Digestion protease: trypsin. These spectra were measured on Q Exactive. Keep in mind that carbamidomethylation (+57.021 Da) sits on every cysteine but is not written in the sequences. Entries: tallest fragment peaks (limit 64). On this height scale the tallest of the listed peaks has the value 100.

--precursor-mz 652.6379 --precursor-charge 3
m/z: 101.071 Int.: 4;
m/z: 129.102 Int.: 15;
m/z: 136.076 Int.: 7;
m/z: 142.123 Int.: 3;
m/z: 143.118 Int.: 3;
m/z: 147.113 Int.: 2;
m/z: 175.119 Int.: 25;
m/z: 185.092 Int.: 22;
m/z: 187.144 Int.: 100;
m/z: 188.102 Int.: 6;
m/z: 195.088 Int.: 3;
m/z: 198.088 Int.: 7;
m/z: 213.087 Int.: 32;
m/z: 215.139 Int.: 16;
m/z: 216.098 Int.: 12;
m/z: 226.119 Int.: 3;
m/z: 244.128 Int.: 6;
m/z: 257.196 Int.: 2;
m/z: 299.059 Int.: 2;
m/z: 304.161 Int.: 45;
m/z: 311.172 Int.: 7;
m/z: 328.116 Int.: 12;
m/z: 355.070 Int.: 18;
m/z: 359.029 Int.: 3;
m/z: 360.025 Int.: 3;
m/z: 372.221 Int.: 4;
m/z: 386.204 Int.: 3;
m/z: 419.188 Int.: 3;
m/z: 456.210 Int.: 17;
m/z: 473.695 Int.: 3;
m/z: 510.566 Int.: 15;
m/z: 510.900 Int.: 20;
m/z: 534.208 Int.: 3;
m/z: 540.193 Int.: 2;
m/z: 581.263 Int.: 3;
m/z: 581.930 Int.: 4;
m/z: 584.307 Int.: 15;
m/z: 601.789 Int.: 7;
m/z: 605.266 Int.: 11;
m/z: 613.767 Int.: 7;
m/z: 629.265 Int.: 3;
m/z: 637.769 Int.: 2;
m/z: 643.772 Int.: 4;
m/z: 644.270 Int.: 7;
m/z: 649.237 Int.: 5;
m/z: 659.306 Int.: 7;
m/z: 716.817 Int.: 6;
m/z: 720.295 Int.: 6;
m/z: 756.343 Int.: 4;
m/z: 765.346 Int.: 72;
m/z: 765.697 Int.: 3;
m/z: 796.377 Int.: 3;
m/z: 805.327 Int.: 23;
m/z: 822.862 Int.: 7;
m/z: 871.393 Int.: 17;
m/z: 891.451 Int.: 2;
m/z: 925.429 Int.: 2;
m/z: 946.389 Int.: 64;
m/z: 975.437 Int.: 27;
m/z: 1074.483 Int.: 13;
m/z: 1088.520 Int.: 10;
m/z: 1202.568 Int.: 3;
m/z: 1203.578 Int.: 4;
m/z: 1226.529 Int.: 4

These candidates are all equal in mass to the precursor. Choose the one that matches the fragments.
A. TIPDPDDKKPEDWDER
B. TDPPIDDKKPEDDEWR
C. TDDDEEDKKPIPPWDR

Chosen: A (TIPDPDDKKPEDWDER). b and y ion matches: 16 for A, 10 for B and 1 for C.

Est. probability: 0.99
Fragment ions: {"y1": 175.119, "int(PD-28)": 185.092, "a2": 187.144, "int(PD)": 213.087, "b2": 215.139, "int(DK)": 244.128, "int(KK)": 257.196, "y2": 304.161, "int(DPD)": 328.116, "int(DKK)": 372.221, "y3": 419.188, "int(PDDK)": 456.210, "y7^2+": 473.695, "int(PDPDD)": 540.193, "y14^3+": 581.263, "int(PDDKK)": 584.307, "y9^2+": 601.789, "y4": 605.266, "y10^2+": 659.306, "y11^2+": 716.817, "y5": 720.295, "y12-18^2+": 756.343, "y12^2+": 765.346, "y13^2+": 822.862, "y14^2+": 871.393, "y7": 946.389, "y8": 1074.483, "y9": 1202.568, "y9 isotope": 1203.578}